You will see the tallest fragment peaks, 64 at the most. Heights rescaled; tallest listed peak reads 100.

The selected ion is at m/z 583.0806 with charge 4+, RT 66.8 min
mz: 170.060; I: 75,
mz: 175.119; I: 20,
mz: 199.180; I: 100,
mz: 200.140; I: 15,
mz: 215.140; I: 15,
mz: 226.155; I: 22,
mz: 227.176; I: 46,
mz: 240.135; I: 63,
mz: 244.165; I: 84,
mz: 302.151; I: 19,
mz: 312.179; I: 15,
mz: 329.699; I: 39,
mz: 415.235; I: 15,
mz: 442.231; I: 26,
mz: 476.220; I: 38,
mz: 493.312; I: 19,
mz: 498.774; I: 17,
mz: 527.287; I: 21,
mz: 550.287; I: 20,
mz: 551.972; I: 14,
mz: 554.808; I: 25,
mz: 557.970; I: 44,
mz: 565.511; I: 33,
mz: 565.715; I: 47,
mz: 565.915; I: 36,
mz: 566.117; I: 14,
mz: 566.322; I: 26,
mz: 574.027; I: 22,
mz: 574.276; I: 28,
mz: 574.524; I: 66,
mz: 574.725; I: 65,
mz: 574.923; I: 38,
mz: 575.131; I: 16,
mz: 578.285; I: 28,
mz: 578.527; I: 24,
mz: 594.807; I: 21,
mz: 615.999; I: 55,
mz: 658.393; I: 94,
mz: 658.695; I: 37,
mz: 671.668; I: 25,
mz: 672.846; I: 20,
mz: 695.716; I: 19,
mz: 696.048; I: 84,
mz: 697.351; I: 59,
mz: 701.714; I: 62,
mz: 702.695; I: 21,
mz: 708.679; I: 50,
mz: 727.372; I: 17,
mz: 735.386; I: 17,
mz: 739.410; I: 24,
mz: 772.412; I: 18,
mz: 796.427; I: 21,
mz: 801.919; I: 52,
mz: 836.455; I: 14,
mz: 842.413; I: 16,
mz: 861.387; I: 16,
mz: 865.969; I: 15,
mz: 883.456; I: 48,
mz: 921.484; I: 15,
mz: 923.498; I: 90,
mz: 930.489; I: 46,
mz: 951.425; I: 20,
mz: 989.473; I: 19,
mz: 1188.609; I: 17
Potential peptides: {"LLEKPYVRDDDKAKPGFLPK": 0.90}
Formula: C108H173N27O30 | Monoisotopic mass: 2328.2842 Da | Matched intensity: 43% | Backbone bonds with an ion: 8 of 19 | Species: Homo sapiens | Measured neutral mass: 2328.293 Da | Residues whose order the peaks leave open: P5-D11, K12-A13, P15-L18, P19-K20
Fragment annotation:
mz: 170.060; I: 75; ann: n/a,
mz: 175.119; I: 20; ann: n/a,
mz: 199.180; I: 100; ann: a2,
mz: 200.140; I: 15; ann: n/a,
mz: 215.140; I: 15; ann: n/a,
mz: 226.155; I: 22; ann: y2-H2O,
mz: 227.176; I: 46; ann: b2,
mz: 240.135; I: 63; ann: n/a,
mz: 244.165; I: 84; ann: y2,
mz: 302.151; I: 19; ann: int(PGF),
mz: 312.179; I: 15; ann: n/a,
mz: 329.699; I: 39; ann: y6 2+,
mz: 415.235; I: 15; ann: int(PGFL),
mz: 442.231; I: 26; ann: n/a,
mz: 476.220; I: 38; ann: n/a,
mz: 493.312; I: 19; ann: y9 2+,
mz: 498.774; I: 17; ann: n/a,
mz: 527.287; I: 21; ann: n/a,
mz: 550.287; I: 20; ann: n/a,
mz: 551.972; I: 14; ann: n/a,
mz: 554.808; I: 25; ann: y19 4+,
mz: 557.970; I: 44; ann: b14 3+,
mz: 565.511; I: 33; ann: n/a,
mz: 565.715; I: 47; ann: n/a,
mz: 565.915; I: 36; ann: n/a,
mz: 566.117; I: 14; ann: n/a,
mz: 566.322; I: 26; ann: n/a,
mz: 574.027; I: 22; ann: n/a,
mz: 574.276; I: 28; ann: n/a,
mz: 574.524; I: 66; ann: n/a,
mz: 574.725; I: 65; ann: n/a,
mz: 574.923; I: 38; ann: n/a,
mz: 575.131; I: 16; ann: n/a,
mz: 578.285; I: 28; ann: n/a,
mz: 578.527; I: 24; ann: n/a,
mz: 594.807; I: 21; ann: n/a,
mz: 615.999; I: 55; ann: y16 3+,
mz: 658.393; I: 94; ann: y6,
mz: 658.695; I: 37; ann: y17 3+,
mz: 671.668; I: 25; ann: n/a,
mz: 672.846; I: 20; ann: b11 2+,
mz: 695.716; I: 19; ann: n/a,
mz: 696.048; I: 84; ann: b18 3+,
mz: 697.351; I: 59; ann: n/a,
mz: 701.714; I: 62; ann: y18 3+,
mz: 702.695; I: 21; ann: n/a,
mz: 708.679; I: 50; ann: n/a,
mz: 727.372; I: 17; ann: n/a,
mz: 735.386; I: 17; ann: y13-NH3 2+,
mz: 739.410; I: 24; ann: y19 3+,
mz: 772.412; I: 18; ann: b13 2+,
mz: 796.427; I: 21; ann: n/a,
mz: 801.919; I: 52; ann: n/a,
mz: 836.455; I: 14; ann: b14 2+,
mz: 842.413; I: 16; ann: n/a,
mz: 861.387; I: 16; ann: n/a,
mz: 865.969; I: 15; ann: y15-H2O 2+,
mz: 883.456; I: 48; ann: n/a,
mz: 921.484; I: 15; ann: n/a,
mz: 923.498; I: 90; ann: y16 2+,
mz: 930.489; I: 46; ann: n/a,
mz: 951.425; I: 20; ann: n/a,
mz: 989.473; I: 19; ann: n/a,
mz: 1188.609; I: 17; ann: n/a

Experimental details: This sample is of Homo sapiens origin. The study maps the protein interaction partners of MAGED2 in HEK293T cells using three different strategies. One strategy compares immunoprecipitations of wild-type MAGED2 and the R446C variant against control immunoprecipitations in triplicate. Sample details: strain: HEK293T; material: cells. The protein sample was treated with trypsin for digestion. The spectra were recorded with HCD fragmentation.